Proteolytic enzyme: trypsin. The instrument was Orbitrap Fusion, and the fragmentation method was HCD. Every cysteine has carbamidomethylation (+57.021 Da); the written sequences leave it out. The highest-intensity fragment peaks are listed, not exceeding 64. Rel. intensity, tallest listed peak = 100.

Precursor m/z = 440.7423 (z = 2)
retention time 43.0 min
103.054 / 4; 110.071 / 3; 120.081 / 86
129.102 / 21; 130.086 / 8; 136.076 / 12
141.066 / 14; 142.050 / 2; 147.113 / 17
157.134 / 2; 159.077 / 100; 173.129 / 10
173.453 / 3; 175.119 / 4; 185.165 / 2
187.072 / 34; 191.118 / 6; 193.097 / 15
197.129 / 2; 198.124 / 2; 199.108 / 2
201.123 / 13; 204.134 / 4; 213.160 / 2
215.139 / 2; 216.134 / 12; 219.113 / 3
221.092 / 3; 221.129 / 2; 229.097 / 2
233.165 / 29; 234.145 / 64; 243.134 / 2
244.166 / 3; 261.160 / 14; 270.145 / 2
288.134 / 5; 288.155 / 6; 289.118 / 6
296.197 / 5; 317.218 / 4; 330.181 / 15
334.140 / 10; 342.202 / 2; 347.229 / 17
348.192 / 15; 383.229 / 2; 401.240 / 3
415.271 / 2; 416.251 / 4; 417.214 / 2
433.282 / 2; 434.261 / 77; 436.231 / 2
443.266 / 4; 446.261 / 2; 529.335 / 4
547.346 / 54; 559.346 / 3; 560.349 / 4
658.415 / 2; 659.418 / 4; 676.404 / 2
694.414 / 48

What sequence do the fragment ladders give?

The precursor sits at m/z 440.7423 with charge 2+, so the neutral mass is 879.470 Da.

y series, C-terminal residue first, counted from water plus a proton (19.018):
y1 147.113: +128.095 = K
y2 234.145: +87.032 = S
y3 347.229: +113.084 = L/I
y4 434.261: +87.032 = S
y5 547.346: +113.085 = L/I
y6 694.414: +147.068 = F
From: last y ion; to: whole peptide (MH+); difference: 186.06 = a gap consistent with W, or A + D, or E + G

b-ion ladder, read starting at the N-terminus, from a single proton (1.007):
b 187.072: +186.065 = a gap consistent with W, or A + D, or E + G
b 334.140: +147.068 = F

Combined: [186.065 Da]FLSLSK. These steps give only the mass of each gap. L stands for leucine or isoleucine, which have the same mass.

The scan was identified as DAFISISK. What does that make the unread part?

186.065 = DA (calculated 186.064)
Whole peptide: calculated 879.470 Da, measured 879.470.

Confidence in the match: 0.99
Peak labels:
  147.113 y1
  234.145 y2
  347.229 y3
  434.261 y4
  547.346 y5
  694.414 y6
  383.229 y7++
  187.072 b2
  334.140 b3
  129.102 y1-H2O
  130.086 y1-NH3
  216.134 y2-H2O
  416.251 y4-H2O
  529.335 y5-H2O
  676.404 y6-H2O
  159.077 a2
  173.129 int(IS-CO)
  191.118 int(AF-CO)
  201.123 int(IS)
  219.113 int(AF)
  233.165 int(FI-CO)
  261.160 int(FI)
  270.145 int(SIS-H2O)
  288.155 int(SIS)
  330.181 int(FIS-H2O)
  348.192 int(FIS)
  401.240 int(ISIS)
  120.081 Imm-F